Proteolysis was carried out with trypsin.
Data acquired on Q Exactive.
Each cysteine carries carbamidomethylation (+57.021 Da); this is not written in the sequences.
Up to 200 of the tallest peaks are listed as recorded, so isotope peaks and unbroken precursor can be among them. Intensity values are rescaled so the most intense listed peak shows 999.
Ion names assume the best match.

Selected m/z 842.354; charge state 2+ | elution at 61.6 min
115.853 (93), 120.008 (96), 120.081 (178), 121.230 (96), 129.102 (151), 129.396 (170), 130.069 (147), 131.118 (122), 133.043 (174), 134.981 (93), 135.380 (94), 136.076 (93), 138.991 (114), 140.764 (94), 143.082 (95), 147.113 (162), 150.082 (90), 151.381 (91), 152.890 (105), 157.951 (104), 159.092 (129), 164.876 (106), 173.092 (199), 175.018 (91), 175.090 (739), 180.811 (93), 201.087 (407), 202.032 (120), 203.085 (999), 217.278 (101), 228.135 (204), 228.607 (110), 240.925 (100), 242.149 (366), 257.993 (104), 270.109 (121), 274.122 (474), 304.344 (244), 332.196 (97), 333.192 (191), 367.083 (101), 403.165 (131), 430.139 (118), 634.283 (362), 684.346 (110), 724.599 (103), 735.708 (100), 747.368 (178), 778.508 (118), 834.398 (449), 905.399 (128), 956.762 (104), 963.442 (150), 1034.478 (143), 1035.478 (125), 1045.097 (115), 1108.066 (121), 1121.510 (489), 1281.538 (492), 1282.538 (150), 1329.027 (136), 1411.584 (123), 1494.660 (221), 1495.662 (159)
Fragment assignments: 147.113 y1 +K, 333.192 y2 +W, 634.283 y5 +GDE, 747.368 y6 +L, 834.398 y7 +S, 963.442 y8 +E, 1034.478 y9 +A, 1121.510 y10 +S, 1281.538 y11 +C, 203.085 b2 +MA, 274.122 b3 +A, 403.165 b4 +E, 129.102 y1-H2O, 175.090 a2, 143.082 AA internal, 173.092 AE-CO internal, 201.087 AE internal, 133.043 Imm-C(cam), 159.092 Imm-W, 1035.478 y9 13C, 1282.538 y11 13C
Hits:
1. MAAECSAESLGDEWK (confidence 0.99)
Molecular formula: C69H106N18O27S2
Monoisotopic mass: 1682.6916 Da
Cleavages seen: 11 of 14
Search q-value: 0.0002
Measured neutral mass: 1682.693 Da